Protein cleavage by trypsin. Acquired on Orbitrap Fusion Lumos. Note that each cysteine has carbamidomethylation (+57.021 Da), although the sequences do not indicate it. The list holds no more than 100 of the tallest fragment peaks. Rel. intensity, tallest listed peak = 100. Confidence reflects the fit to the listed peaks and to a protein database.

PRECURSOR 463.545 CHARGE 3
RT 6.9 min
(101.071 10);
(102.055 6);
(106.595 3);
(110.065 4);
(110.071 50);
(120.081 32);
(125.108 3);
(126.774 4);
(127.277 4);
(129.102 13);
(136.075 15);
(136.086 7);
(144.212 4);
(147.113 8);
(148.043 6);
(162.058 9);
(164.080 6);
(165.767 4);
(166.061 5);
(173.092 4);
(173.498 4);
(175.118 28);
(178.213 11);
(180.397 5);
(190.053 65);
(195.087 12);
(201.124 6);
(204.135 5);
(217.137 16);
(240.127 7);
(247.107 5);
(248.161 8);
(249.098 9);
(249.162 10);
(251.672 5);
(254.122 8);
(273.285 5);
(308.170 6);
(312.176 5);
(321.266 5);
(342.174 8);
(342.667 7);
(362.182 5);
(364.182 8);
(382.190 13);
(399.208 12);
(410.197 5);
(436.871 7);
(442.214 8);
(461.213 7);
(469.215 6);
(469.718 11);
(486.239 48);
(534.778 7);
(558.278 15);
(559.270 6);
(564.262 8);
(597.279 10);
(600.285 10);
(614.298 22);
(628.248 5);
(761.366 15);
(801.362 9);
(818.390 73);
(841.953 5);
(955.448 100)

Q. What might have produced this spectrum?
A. [Acetyl]-M[Oxidation]MIHGFQSSHR
Confidence in the match: firm, 98%

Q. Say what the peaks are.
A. 175.12 = y1 | 312.18 = y2 | 399.21 = y3 | 486.24 = y4 | 614.30 = y5 | 761.37 = y6 | 818.39 = y7 | 955.45 = y8 | 600.29 = y10 2+ | 190.05 = b1 | 628.25 = b5 | 469.22 = y4-NH3 | 597.28 = y5-NH3 | 801.36 = y7-NH3 | 469.72 = y8-NH3 2+ | 564.26 = b5-CH4SO | 162.06 = a1 | 195.09 = internal HG | 308.17 = internal IHG | 382.19 = internal MIH | 101.07 = imm(Q) | 110.07 = imm(H) | 120.08 = imm(F)

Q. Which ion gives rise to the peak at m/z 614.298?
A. You are looking at y5 at m/z 614.298, which corresponds to the last 5 residues (QSSHR), charge 1+.

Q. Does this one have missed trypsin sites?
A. Zero missed sites.